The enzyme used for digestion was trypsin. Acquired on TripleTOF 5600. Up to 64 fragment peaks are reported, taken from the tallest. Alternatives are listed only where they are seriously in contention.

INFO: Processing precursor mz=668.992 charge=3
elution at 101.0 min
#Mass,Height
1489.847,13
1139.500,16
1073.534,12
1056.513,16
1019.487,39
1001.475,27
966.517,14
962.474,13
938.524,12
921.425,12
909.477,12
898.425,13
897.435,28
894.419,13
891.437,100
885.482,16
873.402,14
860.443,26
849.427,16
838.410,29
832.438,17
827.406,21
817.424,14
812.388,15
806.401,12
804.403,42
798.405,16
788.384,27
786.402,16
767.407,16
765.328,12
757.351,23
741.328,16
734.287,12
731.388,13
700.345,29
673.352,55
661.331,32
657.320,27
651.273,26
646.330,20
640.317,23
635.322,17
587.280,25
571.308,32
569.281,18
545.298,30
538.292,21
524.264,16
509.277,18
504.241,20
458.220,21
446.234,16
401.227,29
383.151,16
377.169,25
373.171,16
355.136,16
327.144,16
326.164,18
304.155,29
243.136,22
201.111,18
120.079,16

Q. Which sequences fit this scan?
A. LSQEIEQSAQSMQQLER 85%; else LSQELEQSAQSMQQLER 15%
The I/L forms fit the peaks equally well.

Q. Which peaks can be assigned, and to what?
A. 304.155 [y2], 458.220 [b4], 545.298 [y4], 571.308 [b5], 673.352 [y5], 700.345 [b6], 786.402 [y6-H2O], 804.403 [y6], 873.402 [y7-H2O], 891.437 [y7], 894.419 [y15-NH3++], 897.435 [b8-H2O], 898.425 [b8-NH3], 1001.475 [y8-H2O], 1019.487 [y8]

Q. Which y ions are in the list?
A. y2, y4, y5, y6, y7 and y8.

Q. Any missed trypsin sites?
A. Zero missed sites.